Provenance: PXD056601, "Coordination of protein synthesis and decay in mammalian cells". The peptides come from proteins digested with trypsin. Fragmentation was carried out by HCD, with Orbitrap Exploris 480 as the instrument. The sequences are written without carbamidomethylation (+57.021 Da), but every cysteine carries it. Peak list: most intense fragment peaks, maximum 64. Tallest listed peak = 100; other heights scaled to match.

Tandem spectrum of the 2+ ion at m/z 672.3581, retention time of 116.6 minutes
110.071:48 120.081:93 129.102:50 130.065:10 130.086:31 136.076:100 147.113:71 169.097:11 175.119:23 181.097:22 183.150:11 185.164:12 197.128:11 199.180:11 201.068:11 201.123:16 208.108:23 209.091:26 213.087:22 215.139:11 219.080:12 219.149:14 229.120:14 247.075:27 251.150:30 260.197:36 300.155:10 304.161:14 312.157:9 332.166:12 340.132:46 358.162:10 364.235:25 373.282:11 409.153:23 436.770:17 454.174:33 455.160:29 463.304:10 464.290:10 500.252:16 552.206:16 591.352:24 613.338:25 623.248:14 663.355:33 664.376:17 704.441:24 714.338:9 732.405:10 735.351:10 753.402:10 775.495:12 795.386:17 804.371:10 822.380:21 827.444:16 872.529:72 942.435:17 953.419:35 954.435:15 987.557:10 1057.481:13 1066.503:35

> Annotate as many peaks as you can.
147.113 y1 +K, 260.197 y2 +I, 373.282 y3 +L, 591.352 y5 +SM, 704.441 y6 +L, 872.529 y8 +PA, 436.770 y8 2+, 987.557 y9 +D, 129.102 y1-H2O, 130.086 y1-NH3, 208.108 b2-H2O, 209.091 b2-NH3, 340.132 b3-NH3, 454.174 b4-H2O, 455.160 b4-NH3, 552.206 b5-NH3, 623.248 b6-NH3, 735.351 b7-H2O, 822.380 b8-H2O, 953.419 b9-H2O, 1066.503 b10-H2O, 663.355 precursor-H2O 2+, 169.097 internal PA, 201.068 internal SM-H2O, 201.123 internal LS, 213.087 internal DP, 219.080 internal SM, 247.075 internal MD, 332.166 internal LSM, 500.252 internal PALSM, 613.338 internal PALSML

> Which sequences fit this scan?
1. QPMDPALSMLIK - firm, 99%